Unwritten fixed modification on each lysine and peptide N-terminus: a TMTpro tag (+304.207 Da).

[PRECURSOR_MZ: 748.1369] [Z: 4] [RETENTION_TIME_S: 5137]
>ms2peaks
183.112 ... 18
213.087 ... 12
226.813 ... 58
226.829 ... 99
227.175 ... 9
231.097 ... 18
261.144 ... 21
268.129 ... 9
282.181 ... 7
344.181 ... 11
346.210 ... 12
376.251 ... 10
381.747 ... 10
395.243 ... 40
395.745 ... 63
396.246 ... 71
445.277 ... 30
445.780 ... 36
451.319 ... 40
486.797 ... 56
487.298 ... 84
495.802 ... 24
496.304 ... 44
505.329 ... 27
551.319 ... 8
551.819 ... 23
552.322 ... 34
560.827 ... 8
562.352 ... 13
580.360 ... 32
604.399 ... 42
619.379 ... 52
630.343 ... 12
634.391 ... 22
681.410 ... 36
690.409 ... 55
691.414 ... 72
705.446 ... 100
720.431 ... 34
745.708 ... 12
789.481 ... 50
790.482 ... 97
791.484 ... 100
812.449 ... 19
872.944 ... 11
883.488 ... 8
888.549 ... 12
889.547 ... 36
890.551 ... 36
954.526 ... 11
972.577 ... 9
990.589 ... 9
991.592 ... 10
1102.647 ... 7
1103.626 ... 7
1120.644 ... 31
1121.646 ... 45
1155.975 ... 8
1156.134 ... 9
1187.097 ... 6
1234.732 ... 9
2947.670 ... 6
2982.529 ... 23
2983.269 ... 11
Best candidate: SLVTPSTGTEVAEADAMAAAMTEK (very likely)
Mods: only the fixed ones
Elemental formula: C114[13C]14H215N27[15N]4O45S2
Theoretical neutral mass: 2988.5281 Da
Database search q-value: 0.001
Protein's organism: Bdellovibrio bacteriovorus
Measured neutral mass: 2988.518 Da
Order not shown by the fragments: S1-L2, P5-T7, G8-A18
Annotated peaks: 451.32 y1, 505.33 b2, 562.35 y2-H2O, 580.36 y2, 604.40 b3, 681.41 y3, 705.45 b4, 812.45 y4, 883.49 y5, 954.53 y6, 972.58 b7-H2O, 990.59 b7, 991.59 b7 iso1

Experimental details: Species: Bdellovibrio bacteriovorus HD100. Recorded for this sample: strain: HD100 and K-12 MG1655; material: cell pellet; genotype: wild type; medium: Ca/HEPES buffer. Enzyme: trypsin. Analysis was carried out on Orbitrap Fusion Lumos.